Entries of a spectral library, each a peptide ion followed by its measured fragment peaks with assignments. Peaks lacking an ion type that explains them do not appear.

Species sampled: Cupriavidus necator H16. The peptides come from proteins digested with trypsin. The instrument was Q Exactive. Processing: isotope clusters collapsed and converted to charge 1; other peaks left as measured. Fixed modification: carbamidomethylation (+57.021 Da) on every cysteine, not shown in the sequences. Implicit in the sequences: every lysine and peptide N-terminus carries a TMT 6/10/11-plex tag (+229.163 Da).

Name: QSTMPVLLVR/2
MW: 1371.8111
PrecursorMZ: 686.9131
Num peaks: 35
104.054 2 imm M
112.088 2 imm R-NH3
157.110 1 y1-H2O
158.093 4 y1-NH3
175.120 30 y1
230.172 26 intact tag
257.162 5 y2-NH3
274.189 2 y2
310.214 5 int. PVL
330.236 7 a1
358.231 11 b1
370.247 2 y3-NH3
387.274 2 y3
417.268 1 a2
423.299 3 int. PVLL
445.263 4 b2
483.332 1 y4-NH3
518.316 1 a3
528.301 2 b3-H2O
546.310 8 b3
649.360 3 a4
659.340 3 b4-H2O
677.352 20 b4
679.452 2 y6-NH3
696.479 6 y6
774.406 6 b5
827.520 3 y7
845.477 3 a6
873.473 17 b6
928.569 4 y8
958.560 1 a7
986.557 12 b7
1015.599 12 y9
1099.641 4 b8
1372.822 100 precursor
Estimated probability: 99%

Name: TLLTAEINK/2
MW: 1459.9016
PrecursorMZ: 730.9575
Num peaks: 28
173.093 1 int. TA
230.172 54 intact tag
303.225 7 a1
331.220 20 b1
376.278 16 y1
416.309 5 a2
426.294 2 b2-H2O
444.304 23 b2
473.295 2 y2-NH3
490.322 13 y2
529.394 3 a3
557.388 15 b3
603.405 10 y3
630.441 1 a4
640.426 2 b4-H2O
658.436 9 b4
711.463 2 b5-H2O
714.439 1 y4-H2O
721.961 3 precursor-H2O 2+
803.485 9 y5
830.522 2 a6
858.516 15 b6
904.533 13 y6
971.600 6 b7
1017.618 8 y7
1085.642 2 b8
1130.702 6 y8
1460.913 100 precursor
Estimated probability: 99%

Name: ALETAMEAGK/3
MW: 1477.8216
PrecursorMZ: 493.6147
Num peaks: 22
102.056 26 imm E
104.054 49 imm M
217.154 5 y2 2+
230.172 100 intact tag
273.214 6 a1
301.209 14 b1
376.278 35 y1
386.299 4 a2
414.294 17 b2
433.299 76 y2
504.337 59 y3
543.336 33 b3
615.369 8 y4-H2O
616.391 7 a4
626.373 42 b4-H2O
633.379 27 y4
644.384 48 b4
687.427 13 a5
697.411 23 b5-H2O
715.421 77 b5
764.417 6 y5
846.462 15 b6
Estimated probability: 99%

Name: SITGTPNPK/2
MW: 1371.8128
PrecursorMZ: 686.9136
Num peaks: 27
212.104 3 int. PN
230.172 33 intact tag
289.209 4 a1
317.206 23 b1
376.278 5 y1
402.293 6 a2
430.289 9 b2
473.331 38 y2
503.342 1 a3
531.337 6 b3
570.347 2 b4-H2O
587.375 3 y3
588.357 9 b4
661.411 8 a5
671.396 2 b5-H2O
677.912 5 precursor-H2O 2+
684.427 25 y4
689.405 16 b5
785.472 3 y5
842.495 4 y6
872.507 2 a7
882.488 1 b7-H2O
900.501 11 b7
925.526 1 y7-H2O
943.543 6 y7
1056.629 3 y8
1372.826 100 precursor
Estimated probability: 99%

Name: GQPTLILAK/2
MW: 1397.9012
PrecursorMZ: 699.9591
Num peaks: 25
101.072 3 imm Q
230.171 48 intact tag
259.198 3 a1
287.193 13 b1
294.183 2 int. PTL-H2O
312.192 5 int. PTL
376.277 36 y1
387.257 14 a2
415.252 26 b2
425.277 2 int. PTLI
447.315 13 y2
560.398 13 y3
585.356 2 a4
613.352 6 b4
673.483 8 y4
726.436 13 b5
786.567 4 y5
811.527 2 a6
839.520 11 b6
887.613 3 y6
952.604 7 b7
984.666 17 y7
1023.642 3 b8
1094.717 1 y8-H2O
1398.913 100 precursor
Estimated probability: 99%

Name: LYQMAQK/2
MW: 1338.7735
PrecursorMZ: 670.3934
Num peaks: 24
101.072 2 imm Q
136.076 7 imm Y
230.171 69 intact tag
315.261 14 a1
343.256 23 b1
376.277 19 y1
478.325 4 a2
487.310 2 y2-NH3
504.336 10 y2
506.319 11 b2
575.373 11 y3
606.384 3 a3
634.378 15 b3
737.422 2 a4
765.418 9 b4
808.462 1 a5
817.447 3 y5-NH3
834.471 7 y5
836.455 6 b5
936.521 1 a6
964.514 5 b6
980.515 1 y6-NH3
997.536 15 y6
1339.785 100 precursor
Estimated probability: 99%